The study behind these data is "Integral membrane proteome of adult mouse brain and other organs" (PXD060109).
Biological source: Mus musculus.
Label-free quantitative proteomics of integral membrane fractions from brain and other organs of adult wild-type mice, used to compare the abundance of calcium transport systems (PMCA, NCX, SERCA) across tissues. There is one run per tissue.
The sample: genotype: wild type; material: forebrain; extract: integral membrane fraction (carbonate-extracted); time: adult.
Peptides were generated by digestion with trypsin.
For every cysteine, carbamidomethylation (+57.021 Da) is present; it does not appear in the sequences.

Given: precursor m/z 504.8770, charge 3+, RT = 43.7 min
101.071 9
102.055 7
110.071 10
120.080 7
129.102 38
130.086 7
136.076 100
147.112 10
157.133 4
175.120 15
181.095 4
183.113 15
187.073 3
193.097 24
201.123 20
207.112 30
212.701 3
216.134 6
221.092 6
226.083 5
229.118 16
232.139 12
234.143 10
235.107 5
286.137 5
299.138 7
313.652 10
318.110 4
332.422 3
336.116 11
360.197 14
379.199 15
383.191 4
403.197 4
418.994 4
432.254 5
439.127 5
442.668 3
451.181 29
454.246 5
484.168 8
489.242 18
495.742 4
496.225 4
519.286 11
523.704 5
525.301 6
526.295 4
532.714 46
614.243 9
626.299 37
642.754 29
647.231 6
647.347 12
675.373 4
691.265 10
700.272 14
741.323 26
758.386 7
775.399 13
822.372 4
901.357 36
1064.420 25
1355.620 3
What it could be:
- LDGYYCDHEQGR	99%
Mods: only the fixed ones
Monoisotopic mass: 1511.6099 Da
Explained intensity: 66%
Bond coverage: 11 of 11
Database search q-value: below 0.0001
Protein's organism: Mus musculus
Assigned peaks:
101.071 9 immonium Q
102.055 7 immonium E
110.071 10 immonium H
120.080 7 unassigned
129.102 38 unassigned
130.086 7 unassigned
136.076 100 immonium Y
147.112 10 unassigned
157.133 4 unassigned
175.120 15 y1
181.095 4 unassigned
183.113 15 unassigned
187.073 3 unassigned
193.097 24 internal GY-CO
201.123 20 a2
207.112 30 unassigned
212.701 3 unassigned
216.134 6 unassigned
221.092 6 internal GY
226.083 5 unassigned
229.118 16 b2
232.139 12 y2
234.143 10 unassigned
235.107 5 unassigned
286.137 5 b3
299.138 7 unassigned
313.652 10 y5++
318.110 4 unassigned
332.422 3 unassigned
336.116 11 internal DGY
360.197 14 y3
379.199 15 unassigned
383.191 4 unassigned
403.197 4 unassigned
418.994 4 unassigned
432.254 5 unassigned
439.127 5 internal YCD
442.668 3 y7-NH3++
451.181 29 y7++
454.246 5 unassigned
484.168 8 unassigned
489.242 18 y4
495.742 4 unassigned
496.225 4 unassigned
519.286 11 unassigned
523.704 5 y8-H2O++
525.301 6 unassigned
526.295 4 unassigned
532.714 46 y8++
614.243 9 y9++
626.299 37 y5
642.754 29 y10++
647.231 6 unassigned
647.347 12 unassigned
675.373 4 unassigned
691.265 10 y11-H2O++
700.272 14 y11++
741.323 26 y6
758.386 7 unassigned
775.399 13 unassigned
822.372 4 unassigned
901.357 36 y7
1064.420 25 y8
1355.620 3 unassigned